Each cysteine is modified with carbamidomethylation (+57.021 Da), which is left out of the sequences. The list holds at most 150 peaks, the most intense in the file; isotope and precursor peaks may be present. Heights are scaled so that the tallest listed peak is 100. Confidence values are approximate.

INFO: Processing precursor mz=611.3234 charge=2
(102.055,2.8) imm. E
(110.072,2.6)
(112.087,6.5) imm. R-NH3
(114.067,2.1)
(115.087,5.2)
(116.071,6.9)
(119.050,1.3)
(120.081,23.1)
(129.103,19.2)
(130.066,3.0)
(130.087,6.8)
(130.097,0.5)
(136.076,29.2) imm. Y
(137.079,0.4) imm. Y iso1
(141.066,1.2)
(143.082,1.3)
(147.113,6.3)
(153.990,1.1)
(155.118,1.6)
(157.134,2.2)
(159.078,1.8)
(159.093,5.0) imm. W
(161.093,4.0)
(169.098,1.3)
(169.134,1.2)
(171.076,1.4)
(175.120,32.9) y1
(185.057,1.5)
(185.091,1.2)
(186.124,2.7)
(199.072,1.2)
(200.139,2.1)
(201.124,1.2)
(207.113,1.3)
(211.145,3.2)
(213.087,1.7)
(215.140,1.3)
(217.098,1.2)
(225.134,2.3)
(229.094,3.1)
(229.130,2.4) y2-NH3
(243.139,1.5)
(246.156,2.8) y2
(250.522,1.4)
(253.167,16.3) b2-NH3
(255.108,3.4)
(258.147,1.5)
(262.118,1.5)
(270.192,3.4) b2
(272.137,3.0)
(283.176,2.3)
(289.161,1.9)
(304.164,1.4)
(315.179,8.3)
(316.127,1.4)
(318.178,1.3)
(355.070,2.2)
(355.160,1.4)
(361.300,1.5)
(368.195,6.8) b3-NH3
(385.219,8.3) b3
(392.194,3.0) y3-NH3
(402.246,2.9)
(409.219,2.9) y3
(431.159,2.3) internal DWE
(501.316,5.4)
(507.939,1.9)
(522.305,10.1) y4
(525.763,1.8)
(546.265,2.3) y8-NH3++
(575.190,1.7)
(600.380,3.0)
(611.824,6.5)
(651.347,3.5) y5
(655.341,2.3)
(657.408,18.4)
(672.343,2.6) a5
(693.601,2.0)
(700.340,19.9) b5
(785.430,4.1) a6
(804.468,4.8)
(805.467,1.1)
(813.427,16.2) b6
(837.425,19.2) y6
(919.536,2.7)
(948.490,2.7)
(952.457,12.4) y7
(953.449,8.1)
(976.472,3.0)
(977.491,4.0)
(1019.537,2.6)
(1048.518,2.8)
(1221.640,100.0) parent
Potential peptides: {"LRDWELYAR": "secure"}
Calculated monoisotopic mass: 1220.6302 Da; Precursor mass error: +1.7 ppm; Share of listed intensity explained: 58%; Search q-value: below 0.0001; Precursor neutral mass: 1220.632 Da; Order not fixed by the main ion series: L1-R2
Probably mixed in: TSNNFGVVLNR, 2+, precursor 610.83. Ions: y2 289.16 | y3 402.25 | y4 501.32 | y5 600.38 | y6 657.41 | y7 804.47

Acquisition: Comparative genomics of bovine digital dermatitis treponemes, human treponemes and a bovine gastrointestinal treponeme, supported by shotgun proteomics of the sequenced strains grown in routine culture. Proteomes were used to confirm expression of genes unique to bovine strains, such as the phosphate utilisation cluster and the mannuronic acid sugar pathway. Recorded for this sample: material: cell pellet. Digestion was done with trypsin. Acquisition was done on Q Exactive.